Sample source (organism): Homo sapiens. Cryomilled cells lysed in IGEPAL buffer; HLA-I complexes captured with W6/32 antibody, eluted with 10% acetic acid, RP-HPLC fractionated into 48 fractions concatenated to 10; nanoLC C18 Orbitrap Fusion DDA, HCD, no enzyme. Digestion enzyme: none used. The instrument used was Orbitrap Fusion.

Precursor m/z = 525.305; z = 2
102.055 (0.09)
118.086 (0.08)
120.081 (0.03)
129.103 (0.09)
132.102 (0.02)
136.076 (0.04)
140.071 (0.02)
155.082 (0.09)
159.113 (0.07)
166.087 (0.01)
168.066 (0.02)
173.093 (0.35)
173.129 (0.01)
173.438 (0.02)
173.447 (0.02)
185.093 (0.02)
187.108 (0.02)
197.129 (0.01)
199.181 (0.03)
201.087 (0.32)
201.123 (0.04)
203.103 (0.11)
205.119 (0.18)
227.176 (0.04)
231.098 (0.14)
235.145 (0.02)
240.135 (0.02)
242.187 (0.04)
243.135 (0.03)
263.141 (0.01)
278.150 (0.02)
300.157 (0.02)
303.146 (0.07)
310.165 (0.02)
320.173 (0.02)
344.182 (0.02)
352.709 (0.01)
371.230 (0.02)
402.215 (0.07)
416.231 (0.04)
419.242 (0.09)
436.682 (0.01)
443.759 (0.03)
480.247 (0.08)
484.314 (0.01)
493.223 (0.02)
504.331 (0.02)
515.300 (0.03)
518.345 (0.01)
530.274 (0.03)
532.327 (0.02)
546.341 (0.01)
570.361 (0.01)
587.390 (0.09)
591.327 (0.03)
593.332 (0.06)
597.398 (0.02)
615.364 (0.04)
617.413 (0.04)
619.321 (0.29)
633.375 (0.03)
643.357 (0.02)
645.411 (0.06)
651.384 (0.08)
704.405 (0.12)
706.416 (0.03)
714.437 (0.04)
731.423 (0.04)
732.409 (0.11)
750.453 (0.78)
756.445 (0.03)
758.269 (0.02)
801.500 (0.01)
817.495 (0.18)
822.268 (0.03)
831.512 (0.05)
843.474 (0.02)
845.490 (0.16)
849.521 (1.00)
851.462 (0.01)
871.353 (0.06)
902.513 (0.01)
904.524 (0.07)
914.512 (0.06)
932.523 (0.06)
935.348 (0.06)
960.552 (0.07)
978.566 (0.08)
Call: AEVYRILSV
How sure: 99%
Runners-up: none in contention
Chemical formula: C48H80N12O14 | Monoisotopic mass: 1048.5917 Da | Intensity explained: 69% | Cleavages seen: 8 of 8 | Protein: Nucleolar protein 11 (NOL11, Q9H8H0) | Location: 107-115 | Residues whose order the peaks leave open: none
Matched peaks: 849.521 y7, 750.453 y6, 173.093 a2, 201.087 b2, 619.321 b5, 817.495 a7, 205.119 y2, 845.490 b7, 732.409 b6, 102.055 immonium E, 587.390 y5, 419.242 internal-VYR, 118.086 y1, 978.566 y8, 904.524 a8, 960.552 y8-H2O, 932.523 b8, 914.512 b8-H2O, 831.512 y7-H2O, 201.123 internal-LS, 136.076 immonium Y, 227.176 internal-IL, 199.181 internal-IL-CO, 591.327 a5, 187.108 y2-H2O, 320.173 internal-YR, 532.327 internal-VYRI, 300.157 b3, 235.145 internal-VY-CO, 310.165 b5^2+, 173.129 internal-LS-CO, 570.361 y5-NH3, 546.341 internal-YRIL, 263.141 internal-VY